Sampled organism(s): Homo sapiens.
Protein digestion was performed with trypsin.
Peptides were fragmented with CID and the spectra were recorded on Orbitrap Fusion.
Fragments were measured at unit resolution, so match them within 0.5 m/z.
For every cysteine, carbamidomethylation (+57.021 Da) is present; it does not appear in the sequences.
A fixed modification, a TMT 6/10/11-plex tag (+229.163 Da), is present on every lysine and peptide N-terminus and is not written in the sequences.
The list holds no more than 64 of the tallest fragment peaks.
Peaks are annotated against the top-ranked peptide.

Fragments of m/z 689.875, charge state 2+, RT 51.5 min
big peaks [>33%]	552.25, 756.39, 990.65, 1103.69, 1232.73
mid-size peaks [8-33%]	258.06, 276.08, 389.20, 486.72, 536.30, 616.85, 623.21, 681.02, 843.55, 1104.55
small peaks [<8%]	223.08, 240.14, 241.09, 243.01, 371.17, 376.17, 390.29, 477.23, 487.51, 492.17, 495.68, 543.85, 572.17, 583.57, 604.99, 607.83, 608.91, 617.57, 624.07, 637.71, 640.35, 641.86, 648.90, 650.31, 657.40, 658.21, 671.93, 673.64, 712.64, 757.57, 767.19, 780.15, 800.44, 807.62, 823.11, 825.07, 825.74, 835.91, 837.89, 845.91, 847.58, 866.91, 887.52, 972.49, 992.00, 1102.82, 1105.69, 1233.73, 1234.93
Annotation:
* 276.08 = y2
* 389.20 = y3
* 536.30 = y4
* 623.21 = y5
* 807.62 = y7
* 572.17 = b3
* 756.39 = b5
* 843.55 = b6
* 990.65 = b7
* 1103.69 = b8
* 1232.73 = b9
* 258.06 = y2-H2O
* 972.49 = b7-H2O
* 657.40 = a4
* 681.02 = precursor-H2O++
* 624.07 = y5 13C
* 757.57 = b5 13C
* 1104.55 = b8 13C
* 1233.73 = b9 13C
Hits:
1. DINLASFIEQ: near certain, 99%
Chemical formula: C59[13C]4H100N13[15N]O20 | Calculated monoisotopic mass: 1377.7343 Da | Intensity explained: 66% | Peptide ends: one end was not made by the enzyme